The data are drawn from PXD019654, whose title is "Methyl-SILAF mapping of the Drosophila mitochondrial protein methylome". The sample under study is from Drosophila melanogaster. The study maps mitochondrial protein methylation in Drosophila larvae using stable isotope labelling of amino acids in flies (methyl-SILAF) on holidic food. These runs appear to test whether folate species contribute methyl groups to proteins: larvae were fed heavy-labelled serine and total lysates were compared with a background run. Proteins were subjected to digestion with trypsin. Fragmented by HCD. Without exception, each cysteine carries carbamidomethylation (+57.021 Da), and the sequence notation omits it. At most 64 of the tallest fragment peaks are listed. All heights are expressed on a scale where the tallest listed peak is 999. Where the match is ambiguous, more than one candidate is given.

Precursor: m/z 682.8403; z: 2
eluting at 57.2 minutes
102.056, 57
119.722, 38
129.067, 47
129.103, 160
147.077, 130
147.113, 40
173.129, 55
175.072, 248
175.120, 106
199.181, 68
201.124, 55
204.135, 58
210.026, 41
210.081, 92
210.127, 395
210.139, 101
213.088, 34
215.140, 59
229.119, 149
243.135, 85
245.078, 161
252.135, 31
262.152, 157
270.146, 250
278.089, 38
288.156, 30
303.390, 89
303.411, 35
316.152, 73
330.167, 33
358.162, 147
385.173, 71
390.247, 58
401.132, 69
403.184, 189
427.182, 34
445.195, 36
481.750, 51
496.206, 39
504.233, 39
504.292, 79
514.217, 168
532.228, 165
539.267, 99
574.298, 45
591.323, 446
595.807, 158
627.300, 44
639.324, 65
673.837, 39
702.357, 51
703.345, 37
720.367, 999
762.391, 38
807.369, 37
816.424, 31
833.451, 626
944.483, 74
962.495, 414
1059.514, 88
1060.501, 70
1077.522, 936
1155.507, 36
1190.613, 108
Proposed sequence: SSIDEIESNKSR
Posterior probability: 0.99
PTMs: none; Calculated monoisotopic mass: 1363.6579 Da; Precursor mass error: +5.9 ppm; Intensity explained: 82%; Backbone bonds with an ion: 11 of 11; From protein: Enoyl-CoA delta isomerase 1, mitochondrial (Dmel\CG4598, Q9VL68); Measured neutral mass: 1363.666 Da; Residues the ladder does not order: none
Ions assigned: 102.06 (imm E) | 147.08 (a2) | 173.13 (int(SI-CO)) | 175.07 (b2) | 175.12 (y1) | 201.12 (int(SI)) | 215.14 (int(EI-CO)) | 229.12 (int(ID)) | 243.14 (int(EI)) | 245.08 (int(DE)) | 262.15 (y2) | 270.15 (b3-H2O) | 288.16 (b3) | 316.15 (int(SID)) | 330.17 (int(IES)) | 358.16 (int(IDE)) | 385.17 (b4-H2O) | 390.25 (y3) | 403.18 (b4) | 445.20 (int(SIDE)) | 481.75 (y8++) | 504.23 (a5) | 504.29 (y4) | 514.22 (b5-H2O) | 532.23 (b5) | 539.27 (y9++) | 574.30 (y5-NH3) | 591.32 (y5) | 595.81 (y10++) | 627.30 (b6-H2O) | 639.32 (y11++) | 673.84 (p-H2O++) | 702.36 (y6-H2O) | 703.35 (y6-NH3) | 720.37 (y6) | 816.42 (y7-NH3) | 833.45 (y7) | 944.48 (y8-H2O) | 962.50 (y8) | 1059.51 (y9-H2O) | 1060.50 (y9-NH3) | 1077.52 (y9) | 1190.61 (y10)